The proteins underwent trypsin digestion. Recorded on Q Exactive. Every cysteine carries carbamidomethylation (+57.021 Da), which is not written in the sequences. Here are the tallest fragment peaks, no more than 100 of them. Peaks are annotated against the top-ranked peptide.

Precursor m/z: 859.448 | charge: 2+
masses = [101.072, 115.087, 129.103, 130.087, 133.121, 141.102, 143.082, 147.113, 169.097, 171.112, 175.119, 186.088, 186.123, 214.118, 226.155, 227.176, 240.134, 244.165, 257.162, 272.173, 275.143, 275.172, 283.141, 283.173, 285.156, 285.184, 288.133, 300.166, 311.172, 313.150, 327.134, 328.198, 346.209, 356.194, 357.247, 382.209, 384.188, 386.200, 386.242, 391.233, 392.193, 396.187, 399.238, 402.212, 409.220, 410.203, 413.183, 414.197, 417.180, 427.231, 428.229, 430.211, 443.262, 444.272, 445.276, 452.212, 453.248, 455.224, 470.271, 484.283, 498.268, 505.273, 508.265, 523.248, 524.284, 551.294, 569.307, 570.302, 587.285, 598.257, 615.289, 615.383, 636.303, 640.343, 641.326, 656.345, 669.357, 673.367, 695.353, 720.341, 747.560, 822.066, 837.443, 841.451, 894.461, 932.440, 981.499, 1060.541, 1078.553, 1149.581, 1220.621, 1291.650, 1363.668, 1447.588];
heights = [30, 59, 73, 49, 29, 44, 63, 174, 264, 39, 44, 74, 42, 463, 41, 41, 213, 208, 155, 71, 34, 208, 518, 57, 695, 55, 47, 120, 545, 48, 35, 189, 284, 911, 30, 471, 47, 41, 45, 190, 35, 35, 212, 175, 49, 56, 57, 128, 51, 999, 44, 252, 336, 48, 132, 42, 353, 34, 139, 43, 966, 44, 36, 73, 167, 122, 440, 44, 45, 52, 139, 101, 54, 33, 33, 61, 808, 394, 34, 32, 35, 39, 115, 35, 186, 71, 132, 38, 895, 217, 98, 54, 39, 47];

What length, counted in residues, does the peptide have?
The peptide is 21 residues long.

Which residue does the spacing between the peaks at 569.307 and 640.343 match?
Here the gap is 71.036, a match for alanine (A) with its residue mass of 71.037.

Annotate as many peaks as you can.
147.113 y1+
386.242 y4+
443.262 y5+
669.357 y7+
837.443 y9+
894.461 y10+
981.499 y11+
1078.553 y12+
1149.581 y13+
1220.621 y14+
1291.650 y15+
143.082 b2+
214.118 b3+
285.156 b4+
356.194 b5+
427.231 b6+
498.268 b7+
569.307 b8+
640.343 b9+
129.103 y1-H2O+
130.087 y1-NH3+
1060.541 y12-H2O+
409.220 b6-H2O+
551.294 b8-H2O+
115.087 a2+
186.123 a3+
257.162 a4+
328.198 a5+
399.238 a6+
470.271 a7+
141.102 int AP-CO
169.097 int AP
240.134 int AAP
311.172 int AAAP
313.150 int APSG
410.203 int PSGPA
452.212 int PAPEG
523.248 int PEGPAA

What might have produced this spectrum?
AAAAAAAAAPSGPAPEGPAAK (prob. 0.99)

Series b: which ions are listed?
b2, b3, b4, b5, b6, b7, b8 and b9.

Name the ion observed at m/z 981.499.
The signal at m/z 981.499 is annotated y11+: the last 11 residues (SGPAPEGPAAK), charge 1+.